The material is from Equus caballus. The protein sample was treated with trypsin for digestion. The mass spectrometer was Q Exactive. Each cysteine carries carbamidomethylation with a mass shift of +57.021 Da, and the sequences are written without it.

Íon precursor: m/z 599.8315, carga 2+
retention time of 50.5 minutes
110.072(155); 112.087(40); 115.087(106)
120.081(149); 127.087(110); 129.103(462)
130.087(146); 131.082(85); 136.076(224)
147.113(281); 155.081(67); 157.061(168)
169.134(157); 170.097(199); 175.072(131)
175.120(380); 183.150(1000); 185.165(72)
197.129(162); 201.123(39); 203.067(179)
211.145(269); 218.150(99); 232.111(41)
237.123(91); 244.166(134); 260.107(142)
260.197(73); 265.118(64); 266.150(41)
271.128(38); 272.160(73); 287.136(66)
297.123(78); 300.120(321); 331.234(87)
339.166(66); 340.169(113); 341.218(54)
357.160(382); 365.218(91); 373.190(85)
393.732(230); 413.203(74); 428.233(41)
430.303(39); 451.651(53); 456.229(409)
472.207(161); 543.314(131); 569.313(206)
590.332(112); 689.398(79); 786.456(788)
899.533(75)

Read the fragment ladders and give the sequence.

Precursor m/z 599.8315, charge 2+, neutral mass 1197.648 Da.

For the y series, read from the C-terminus and start from water plus a proton (19.018):
y1 147.113: +128.095 = K
y2 218.150: +71.037 = A
y3 331.234: +113.084 = L/I
y4 430.303: +99.069 = V
y5 590.332: +160.029 = C(+57.02)
y6 689.398: +99.066 = V
y7 786.456: +97.058 = P
y8 899.533: +113.077 = L/I
Subtracting the last y ion from MH+: 299.12 = a gap, not read here

The b ions, taken from the N-terminus, build up from a proton (1.007):
b2 203.067: +202.060 = a gap consistent with A + M, or D + S
b3 300.120: +97.053 = P
b4 413.203: +113.083 = L/I

These singly charged ions give only part of the sequence: (202.060 Da)PLPVCVLAK. I and L are not distinguished.

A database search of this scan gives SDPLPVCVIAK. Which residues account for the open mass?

Gap 202.060 -> SD (202.059)
Whole peptide: calculated 1197.643 Da, measured 1197.648.

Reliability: 99%
Interpreted peaks:
y1-H2O+	129.103
y1-NH3+	130.087
y1+	147.113
a2+	175.072
y2-NH3+	201.123
b2+	203.067
y2+	218.150
b3+	300.120
y3+	331.234
internal-PVC	357.160
internal-CVI	373.190
y7++	393.732
b4+	413.203
y4+	430.303
internal-PVCV	456.229
internal-PVCVI	569.313
y5+	590.332
y6+	689.398
y7+	786.456
y8+	899.533